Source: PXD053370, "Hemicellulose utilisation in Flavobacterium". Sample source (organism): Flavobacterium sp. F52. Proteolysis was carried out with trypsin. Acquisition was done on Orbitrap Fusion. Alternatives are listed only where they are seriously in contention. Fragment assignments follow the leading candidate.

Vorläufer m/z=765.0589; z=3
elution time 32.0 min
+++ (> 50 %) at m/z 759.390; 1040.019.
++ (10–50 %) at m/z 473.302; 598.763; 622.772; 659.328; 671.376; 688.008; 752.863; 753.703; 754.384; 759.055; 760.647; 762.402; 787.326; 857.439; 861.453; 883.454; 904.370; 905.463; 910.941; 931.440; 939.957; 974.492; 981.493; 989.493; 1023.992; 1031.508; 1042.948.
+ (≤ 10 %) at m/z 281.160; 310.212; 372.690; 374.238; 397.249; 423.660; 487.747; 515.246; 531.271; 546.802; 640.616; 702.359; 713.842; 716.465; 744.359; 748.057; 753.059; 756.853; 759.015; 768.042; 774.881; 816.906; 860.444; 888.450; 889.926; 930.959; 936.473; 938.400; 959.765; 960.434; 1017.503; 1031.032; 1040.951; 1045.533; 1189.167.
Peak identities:
374.238 y3
397.249 b4-H2O
473.302 y4
487.747 y9++
759.055 p-H2O+++
759.390 y7
860.444 y8
910.941 b17++
930.959 y17-H2O++
931.440 y17-NH3++
939.957 y17++
974.492 y9
989.493 y18++
1017.503 b19++
1031.032 y19-H2O++
1031.508 y19-NH3++
1040.019 y19++
1045.533 y10
Call: TLTVDTNKIDFANTGNDVNIK
Probability correct: 0.99
Other possibilities: none found
Theoretical neutral mass: 2292.1598 Da
Matched intensity: 47%
Backbone bonds with an ion: 10 of 20
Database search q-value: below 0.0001
Order not shown by the fragments: T1-L2, D5-F11, G15-D17, I20-K21